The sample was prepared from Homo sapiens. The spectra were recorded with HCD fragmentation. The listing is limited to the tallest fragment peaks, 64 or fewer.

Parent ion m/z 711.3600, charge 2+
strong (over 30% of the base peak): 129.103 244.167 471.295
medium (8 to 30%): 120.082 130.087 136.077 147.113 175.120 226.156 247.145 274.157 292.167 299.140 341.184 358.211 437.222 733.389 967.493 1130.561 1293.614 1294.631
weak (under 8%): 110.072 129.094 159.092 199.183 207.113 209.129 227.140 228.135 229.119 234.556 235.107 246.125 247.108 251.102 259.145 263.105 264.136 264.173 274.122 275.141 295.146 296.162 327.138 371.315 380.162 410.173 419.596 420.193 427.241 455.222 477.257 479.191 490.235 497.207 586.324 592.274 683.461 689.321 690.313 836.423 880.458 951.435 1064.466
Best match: KYYSFFDLNPK
Reliability: secure
Mods: none
Precursor error: +1.9 ppm
Share of listed intensity explained: 79%
Precursor neutral mass: 1420.705 Da
Peak identities:
imm. F 120.082
y1-H2O 129.103
y1-NH3 130.087
imm. Y 136.077
y1 147.113
internal SF-CO 207.113
y2-H2O 226.156
y2-NH3 227.140
internal LN 228.135
internal DL 229.119
internal SF 235.107
y2 244.167
internal YS 251.102
internal FD 263.105
a2 264.173
b2-H2O 274.157
b2-NH3 275.141
b2 292.167
internal FF 295.146
internal YY-CO 299.140
internal YY 327.138
y3-NH3 341.184
y3 358.211
internal FFD 410.173
a3 427.241
b3-H2O 437.222
y4 471.295
internal FDLN 490.235
internal SFFD 497.207
y5 586.324
y6 733.389
y7 880.458
b7 951.435
y8 967.493
y9 1130.561
y10 1293.614